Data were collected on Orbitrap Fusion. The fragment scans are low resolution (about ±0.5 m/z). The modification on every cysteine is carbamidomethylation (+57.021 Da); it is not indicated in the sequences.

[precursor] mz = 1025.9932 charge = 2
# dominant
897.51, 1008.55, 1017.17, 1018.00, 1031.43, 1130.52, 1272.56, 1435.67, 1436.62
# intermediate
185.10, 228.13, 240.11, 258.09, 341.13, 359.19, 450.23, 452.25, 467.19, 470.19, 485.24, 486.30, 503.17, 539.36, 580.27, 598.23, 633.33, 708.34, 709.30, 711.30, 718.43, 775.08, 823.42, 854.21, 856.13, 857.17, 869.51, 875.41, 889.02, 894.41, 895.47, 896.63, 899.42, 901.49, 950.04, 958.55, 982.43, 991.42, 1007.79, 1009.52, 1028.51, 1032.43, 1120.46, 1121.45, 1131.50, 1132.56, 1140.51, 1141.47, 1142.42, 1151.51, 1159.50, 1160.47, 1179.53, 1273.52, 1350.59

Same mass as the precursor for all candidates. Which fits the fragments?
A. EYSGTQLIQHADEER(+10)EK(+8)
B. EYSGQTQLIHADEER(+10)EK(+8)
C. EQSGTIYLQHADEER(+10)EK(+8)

C, which is EQSGTIYLQHADEER(+10)EK(+8).

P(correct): 0.99
Peak annotations: y3 450.23, y5 708.34, y6 823.42, y7 894.41, y8 1031.43, y9 1159.50, y9^2 580.27, y10 1272.56, y11 1435.67, y11^2 718.43, y12^2 775.08, y15^2 897.51, b2 258.09, b5 503.17, y9-H2O 1141.47, b2-H2O 240.11, b5-H2O 485.24, b6-H2O 598.23, b8-NH3 875.41, b10-NH3 1140.51, precursor-H2O^2 1017.17, y8 iso1 1032.43, y10 iso1 1273.52, y11 iso1 1436.62